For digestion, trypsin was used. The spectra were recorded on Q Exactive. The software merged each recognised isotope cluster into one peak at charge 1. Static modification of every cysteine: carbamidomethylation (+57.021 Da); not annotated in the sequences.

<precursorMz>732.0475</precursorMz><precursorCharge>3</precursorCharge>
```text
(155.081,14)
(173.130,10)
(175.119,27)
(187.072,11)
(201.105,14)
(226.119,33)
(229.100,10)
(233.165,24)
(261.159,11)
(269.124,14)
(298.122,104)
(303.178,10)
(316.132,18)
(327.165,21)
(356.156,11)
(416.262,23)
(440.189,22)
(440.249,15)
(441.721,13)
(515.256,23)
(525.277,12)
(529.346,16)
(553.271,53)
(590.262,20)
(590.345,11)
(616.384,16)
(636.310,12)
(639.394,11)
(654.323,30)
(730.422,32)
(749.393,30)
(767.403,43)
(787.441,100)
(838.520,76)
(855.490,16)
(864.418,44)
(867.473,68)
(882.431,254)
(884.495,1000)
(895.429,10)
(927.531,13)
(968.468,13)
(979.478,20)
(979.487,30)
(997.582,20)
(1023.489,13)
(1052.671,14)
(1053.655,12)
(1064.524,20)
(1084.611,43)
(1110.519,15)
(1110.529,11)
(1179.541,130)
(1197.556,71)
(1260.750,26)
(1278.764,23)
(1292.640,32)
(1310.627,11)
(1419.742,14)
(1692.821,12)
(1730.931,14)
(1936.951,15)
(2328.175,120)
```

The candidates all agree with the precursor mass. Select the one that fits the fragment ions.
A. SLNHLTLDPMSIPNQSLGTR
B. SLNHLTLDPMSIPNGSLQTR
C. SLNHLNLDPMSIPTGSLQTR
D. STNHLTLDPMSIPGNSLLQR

D (STNHLTLDPMSIPGNSLLQR). b and y ions matched to peaks: 3 for A, 3 for B, 2 for C and 20 for D.

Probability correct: 0.99
Peak labels:
  884.50 y8+
  882.43 b8+
  1179.54 b11-H2O+
  298.12 int PMS-H2O
  787.44 y7+
  1197.56 b11+
  867.47 y8-NH3+
  553.27 b5+
  864.42 b8-H2O+
  1084.61 y10+
  767.40 b7+
  730.42 y6+
  1292.64 b12-H2O+
  979.49 b9+
  749.39 b7-H2O+
  654.32 b6+
  175.12 y1+
  416.26 y3+
  440.19 b4+
  997.58 y9+
  316.13 int PMS
  616.38 y5+
  529.35 y4+
  269.12 int PGN
  155.08 int PG
  201.11 int PM-CO
  441.72 b8++
  636.31 b6-H2O+
  525.28 a5+
  356.16 int PGNS
  1310.63 b12+
  1110.53 b10+
  303.18 y2+
  229.10 int PM